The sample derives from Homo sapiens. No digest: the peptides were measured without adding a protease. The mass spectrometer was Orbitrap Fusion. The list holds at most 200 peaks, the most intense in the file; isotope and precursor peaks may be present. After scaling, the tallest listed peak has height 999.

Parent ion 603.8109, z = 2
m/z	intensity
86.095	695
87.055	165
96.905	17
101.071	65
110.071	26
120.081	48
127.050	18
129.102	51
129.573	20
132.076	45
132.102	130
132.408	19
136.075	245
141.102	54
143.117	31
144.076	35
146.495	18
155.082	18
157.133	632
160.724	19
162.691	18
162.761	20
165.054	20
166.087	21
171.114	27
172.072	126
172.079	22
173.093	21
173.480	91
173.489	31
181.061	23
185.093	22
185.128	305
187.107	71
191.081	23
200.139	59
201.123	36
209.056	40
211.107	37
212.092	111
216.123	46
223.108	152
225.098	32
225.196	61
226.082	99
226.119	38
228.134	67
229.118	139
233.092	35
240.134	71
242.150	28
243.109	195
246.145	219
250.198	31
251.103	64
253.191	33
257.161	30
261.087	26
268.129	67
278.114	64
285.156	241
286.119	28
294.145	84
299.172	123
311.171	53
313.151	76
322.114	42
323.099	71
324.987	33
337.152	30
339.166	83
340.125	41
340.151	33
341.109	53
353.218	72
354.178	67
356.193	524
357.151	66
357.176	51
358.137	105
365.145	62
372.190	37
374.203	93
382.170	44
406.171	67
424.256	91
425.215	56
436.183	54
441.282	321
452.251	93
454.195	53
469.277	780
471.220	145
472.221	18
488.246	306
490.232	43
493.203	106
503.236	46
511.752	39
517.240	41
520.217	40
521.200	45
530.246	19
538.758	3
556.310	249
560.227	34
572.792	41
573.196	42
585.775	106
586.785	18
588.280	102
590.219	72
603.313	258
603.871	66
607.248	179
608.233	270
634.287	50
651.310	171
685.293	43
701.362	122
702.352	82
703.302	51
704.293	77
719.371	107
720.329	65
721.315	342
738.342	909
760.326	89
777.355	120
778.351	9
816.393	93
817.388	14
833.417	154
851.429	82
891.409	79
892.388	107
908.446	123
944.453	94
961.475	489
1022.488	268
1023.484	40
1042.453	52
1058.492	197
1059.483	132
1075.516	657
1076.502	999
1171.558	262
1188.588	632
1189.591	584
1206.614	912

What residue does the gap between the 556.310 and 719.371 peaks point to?
A difference of 163.061 is observed; it matches tyrosine (Y), residue mass 163.063.

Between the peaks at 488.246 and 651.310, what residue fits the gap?
Delta = 163.064; match: tyrosine (Y) (residue mass 163.063).

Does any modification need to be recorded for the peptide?
No.

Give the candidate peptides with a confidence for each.
AINGLSYNQNL
Match probability: 99%

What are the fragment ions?
* 86.095 = immonium L/I
* 87.055 = immonium N
* 101.071 = immonium Q
* 132.102 = y1
* 136.075 = immonium Y
* 143.117 = internal-GL-CO
* 144.076 = internal-NG-CO
* 157.133 = a2
* 171.114 = internal-GL
* 172.072 = internal-NG
* 185.128 = b2
* 201.123 = internal-LS
* 223.108 = internal-SY-CO
* 228.134 = y2-H2O
* 229.118 = y2-NH3
* 233.092 = internal-SY-H2O
* 243.109 = internal-NQ
* 246.145 = y2
* 251.103 = internal-SY
* 278.114 = internal-YN
* 285.156 = internal-ING
* 299.172 = b3
* 339.166 = b4-NH3
* 356.193 = b4
* 357.151 = internal-NQN
* 357.176 = y3-NH3
* 365.145 = internal-SYN
* 372.190 = internal-NGLS
* 374.203 = y3
* 406.171 = internal-YNQ
* 441.282 = a5
* 452.251 = b5-NH3
* 469.277 = b5
* 471.220 = y4-NH3
* 472.221 = y4-NH3+i
* 488.246 = y4
* 493.203 = internal-SYNQ
* 520.217 = internal-YNQN
* 556.310 = b6
* 634.287 = y5-NH3
* 651.310 = y5
* 701.362 = b7-H2O
* 702.352 = b7-NH3
* 719.371 = b7
* 720.329 = y6-H2O
* 721.315 = y6-NH3
* 738.342 = y6
* 816.393 = b8-NH3
* 833.417 = b8
* 851.429 = y7
* 908.446 = y8
* 944.453 = b9-NH3
* 961.475 = b9
* 1022.488 = y9
* 1023.484 = y9+i
* 1058.492 = b10-NH3
* 1075.516 = b10
* 1206.614 = precursor

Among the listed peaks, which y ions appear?
y1, y2, y3, y4, y5, y6, y7, y8 and y9.